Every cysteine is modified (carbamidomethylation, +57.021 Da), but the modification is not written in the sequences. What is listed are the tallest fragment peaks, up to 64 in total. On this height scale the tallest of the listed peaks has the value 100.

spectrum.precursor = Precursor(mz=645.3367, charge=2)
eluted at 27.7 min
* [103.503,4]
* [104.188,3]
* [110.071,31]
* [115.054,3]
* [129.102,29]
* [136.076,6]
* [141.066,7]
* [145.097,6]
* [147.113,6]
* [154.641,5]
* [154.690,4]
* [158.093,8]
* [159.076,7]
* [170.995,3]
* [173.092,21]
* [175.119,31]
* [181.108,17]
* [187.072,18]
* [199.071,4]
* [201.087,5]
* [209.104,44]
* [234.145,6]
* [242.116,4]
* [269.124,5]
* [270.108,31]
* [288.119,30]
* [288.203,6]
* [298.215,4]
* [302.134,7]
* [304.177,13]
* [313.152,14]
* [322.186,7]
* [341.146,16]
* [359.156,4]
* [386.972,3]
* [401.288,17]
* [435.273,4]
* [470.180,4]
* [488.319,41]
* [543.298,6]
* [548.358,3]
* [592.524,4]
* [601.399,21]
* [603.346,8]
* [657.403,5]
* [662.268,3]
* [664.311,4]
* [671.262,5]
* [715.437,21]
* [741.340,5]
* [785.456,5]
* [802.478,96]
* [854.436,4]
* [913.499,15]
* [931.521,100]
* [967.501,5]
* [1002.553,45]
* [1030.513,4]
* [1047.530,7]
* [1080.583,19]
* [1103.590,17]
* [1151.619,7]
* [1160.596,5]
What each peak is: {"y1 +R": 175.119, "y2 +I": 288.203, "y3 +L": 401.288, "y4 +S": 488.319, "y5 +L": 601.399, "y7 +SN": 802.478, "y8 +E": 931.521, "y9 +A": 1002.553, "b2 +AD": 187.072, "b3 +T": 288.119, "b4 +A": 359.156, "y1-NH3": 158.093, "y7-NH3": 785.456, "y10-H2O++": 543.298, "b3-H2O": 270.108, "b4-H2O": 341.146, "b7-H2O": 671.262, "a2": 159.076, "int. TA-CO": 145.097, "int. TA": 173.092, "int. AE": 201.087, "int. TAE": 302.134}
Best hit: ADTAESNLSLIR
Assignment confidence: 0.99
Mods: none
Formula: C53H92N16O21
Precursor error: -2.7 ppm
Matched intensity: 59%
Backbone bonds with an ion: 9 of 11
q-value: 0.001
Measured neutral mass: 1288.659 Da

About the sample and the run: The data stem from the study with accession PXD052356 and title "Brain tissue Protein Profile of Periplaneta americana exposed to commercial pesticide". The biological material was derived from Periplaneta americana. Sample details: material: brain tissue; treatment: commercial pesticide (Laxman Rekha). The proteins had been digested by trypsin. Acquisition details: instrument Q Exactive, fragmentation HCD.